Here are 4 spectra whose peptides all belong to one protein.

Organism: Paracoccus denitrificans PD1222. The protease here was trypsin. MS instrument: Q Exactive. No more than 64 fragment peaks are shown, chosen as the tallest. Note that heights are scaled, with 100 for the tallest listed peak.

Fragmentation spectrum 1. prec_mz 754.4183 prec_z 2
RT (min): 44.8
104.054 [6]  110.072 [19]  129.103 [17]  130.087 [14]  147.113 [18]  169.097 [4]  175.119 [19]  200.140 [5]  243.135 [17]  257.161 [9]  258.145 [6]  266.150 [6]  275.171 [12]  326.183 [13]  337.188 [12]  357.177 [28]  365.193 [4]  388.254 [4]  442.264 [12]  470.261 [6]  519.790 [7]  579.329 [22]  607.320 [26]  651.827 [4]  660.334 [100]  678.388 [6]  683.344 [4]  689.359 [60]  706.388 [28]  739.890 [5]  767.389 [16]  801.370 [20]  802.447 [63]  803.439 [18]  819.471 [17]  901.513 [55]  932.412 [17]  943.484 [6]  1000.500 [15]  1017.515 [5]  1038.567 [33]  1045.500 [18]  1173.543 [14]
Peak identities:
immonium H 110.072
y1 175.119
b2 243.135
b3 357.177
internal NLH 365.193
a4 442.264
b4 470.261
y9++ 519.790
a5 579.329
b5 607.320
y6 689.359
b6 706.388
y7 802.447
b7 819.471
y8 901.513
y9 1038.567
Shortlist:
  LENLHVLPTSQTR - 0.99

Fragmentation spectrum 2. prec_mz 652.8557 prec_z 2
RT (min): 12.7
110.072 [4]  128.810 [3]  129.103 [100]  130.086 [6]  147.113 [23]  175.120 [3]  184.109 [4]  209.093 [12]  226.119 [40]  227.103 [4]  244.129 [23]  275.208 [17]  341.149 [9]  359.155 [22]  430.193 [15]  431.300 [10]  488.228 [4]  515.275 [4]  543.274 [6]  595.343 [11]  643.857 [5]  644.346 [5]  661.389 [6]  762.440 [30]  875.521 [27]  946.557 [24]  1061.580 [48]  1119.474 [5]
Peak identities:
y1-H2O 129.103
y1-NH3 130.086
y1 147.113
b2-H2O 226.119
b2-NH3 227.103
b2 244.129
y2 275.208
b3-H2O 341.149
b3 359.155
b4 430.193
y4 431.300
b5 543.274
y11++ 595.343
precursor-H2O++ 643.857
precursor-NH3++ 644.346
y6 661.389
y7 762.440
y8 875.521
y9 946.557
y10 1061.580
Shortlist:
  DKDALTTEGVKK - 0.99

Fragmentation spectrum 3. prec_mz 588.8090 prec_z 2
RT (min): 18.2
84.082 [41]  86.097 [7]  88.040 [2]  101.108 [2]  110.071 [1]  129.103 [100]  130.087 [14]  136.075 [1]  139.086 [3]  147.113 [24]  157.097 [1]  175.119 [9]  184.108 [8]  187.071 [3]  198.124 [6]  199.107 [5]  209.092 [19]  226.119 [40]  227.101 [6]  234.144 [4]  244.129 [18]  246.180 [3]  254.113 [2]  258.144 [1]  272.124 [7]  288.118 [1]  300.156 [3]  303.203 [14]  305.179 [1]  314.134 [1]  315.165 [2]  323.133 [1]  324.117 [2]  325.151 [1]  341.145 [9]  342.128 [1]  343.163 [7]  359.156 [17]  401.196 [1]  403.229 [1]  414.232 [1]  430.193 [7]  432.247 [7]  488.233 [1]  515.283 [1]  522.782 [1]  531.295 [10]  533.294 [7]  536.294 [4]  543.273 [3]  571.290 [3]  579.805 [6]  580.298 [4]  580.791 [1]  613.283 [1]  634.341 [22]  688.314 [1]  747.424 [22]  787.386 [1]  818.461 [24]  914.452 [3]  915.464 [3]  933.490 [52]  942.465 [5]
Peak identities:
immonium K-NH3 84.082
immonium L/I 86.097
a1 88.040
immonium K 101.108
y1-H2O 129.103
y1-NH3 130.087
y1 147.113
internal GV 157.097
internal DA 187.071
b2-H2O 226.119
b2-NH3 227.101
b2 244.129
y2 246.180
y5-H2O++ 258.144
internal TEG 288.118
internal DAL 300.156
y3 303.203
internal KDA 315.165
b3-H2O 341.145
b3-NH3 342.128
b3 359.156
y4-H2O 414.232
b4 430.193
y4 432.247
y5-H2O 515.283
y10-NH3++ 522.782
y10++ 531.295
y5 533.294
b5 543.273
precursor-H2O++ 579.805
precursor-NH3++ 580.298
y6 634.341
y7 747.424
y8 818.461
y9 933.490
Shortlist:
  DKDALTTEGVK - 0.99

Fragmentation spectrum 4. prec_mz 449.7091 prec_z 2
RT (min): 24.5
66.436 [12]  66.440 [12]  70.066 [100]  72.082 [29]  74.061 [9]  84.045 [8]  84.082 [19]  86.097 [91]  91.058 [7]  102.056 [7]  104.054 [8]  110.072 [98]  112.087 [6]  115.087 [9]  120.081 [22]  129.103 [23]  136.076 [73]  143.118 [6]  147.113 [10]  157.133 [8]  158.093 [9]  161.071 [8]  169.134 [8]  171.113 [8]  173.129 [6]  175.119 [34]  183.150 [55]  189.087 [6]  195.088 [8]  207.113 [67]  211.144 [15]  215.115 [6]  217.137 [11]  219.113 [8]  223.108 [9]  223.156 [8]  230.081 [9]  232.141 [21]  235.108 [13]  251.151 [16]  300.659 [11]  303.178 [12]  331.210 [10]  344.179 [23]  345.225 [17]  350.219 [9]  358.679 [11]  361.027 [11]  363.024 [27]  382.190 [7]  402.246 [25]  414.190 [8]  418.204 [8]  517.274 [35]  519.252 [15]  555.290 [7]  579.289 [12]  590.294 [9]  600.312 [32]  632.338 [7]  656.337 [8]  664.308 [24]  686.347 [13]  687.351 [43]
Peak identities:
immonium V 72.082
immonium M 104.054
immonium R-NH3 112.087
immonium Y 136.076
y1-NH3 158.093
y1 175.119
a2 207.113
y2-NH3 215.115
y2 232.141
b2 235.108
y3 331.210
y7-CH4SO++ 382.190
y4 402.246
y7++ 414.190
y5 517.274
y6-CH4SO 600.312
y6 664.308
Shortlist:
  AYM[+15.9949]DAVGR - 0.99

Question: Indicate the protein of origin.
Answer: Septum site-determining protein MinD (Pden_4712, A1BB79).

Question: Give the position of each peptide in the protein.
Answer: LENLHVLPTSQTR (52-64), DKDALTTEGVK (65-75), DKDALTTEGVKK (65-76), AYMDAVGR (210-217).

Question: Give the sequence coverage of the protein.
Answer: Coverage: 33 of 245 residues, 13%.